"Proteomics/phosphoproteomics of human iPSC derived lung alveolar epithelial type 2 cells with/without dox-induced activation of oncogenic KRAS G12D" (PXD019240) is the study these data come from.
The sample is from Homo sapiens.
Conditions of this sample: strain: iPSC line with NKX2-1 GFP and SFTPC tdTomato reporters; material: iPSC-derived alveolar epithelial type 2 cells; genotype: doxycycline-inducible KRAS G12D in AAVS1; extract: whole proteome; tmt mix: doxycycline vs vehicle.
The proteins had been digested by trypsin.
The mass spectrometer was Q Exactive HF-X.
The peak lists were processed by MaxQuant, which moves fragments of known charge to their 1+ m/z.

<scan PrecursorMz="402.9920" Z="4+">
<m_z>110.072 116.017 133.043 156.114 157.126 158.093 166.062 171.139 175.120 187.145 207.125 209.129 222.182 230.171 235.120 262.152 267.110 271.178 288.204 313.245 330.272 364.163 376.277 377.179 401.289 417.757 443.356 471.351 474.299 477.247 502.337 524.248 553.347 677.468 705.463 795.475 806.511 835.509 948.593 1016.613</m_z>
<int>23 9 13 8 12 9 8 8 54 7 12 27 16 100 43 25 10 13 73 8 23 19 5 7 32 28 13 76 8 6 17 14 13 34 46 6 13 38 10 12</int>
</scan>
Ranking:
- K[+229.1629]LPHELC[+57.0215]TLIR, 0.95
Monoisotopic mass: 1607.9384 Da | Bonds covered: 8 of 10 | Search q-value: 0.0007 | Protein: Mitochondrial-processing peptidase subunit alpha (PMPCA, Q10713) | Protein's organism: Homo sapiens | Neutral mass: 1607.939 Da | Residues the ladder does not order: K1-L2, P3-H4
Assigned peaks: 110.072 immonium H, 133.043 immonium C(cam), 158.093 y1-NH3, 175.120 y1, 207.125 internal PH-CO, 230.171 whole tag, 235.120 internal PH, 267.110 internal HE, 271.178 y2-NH3, 288.204 y2, 330.272 a1, 364.163 internal PHE, 401.289 y3, 417.757 b5^2+, 443.356 a2, 471.351 b2, 474.299 b6^2+, 477.247 internal LPHE, 502.337 y4, 677.468 a4, 705.463 b4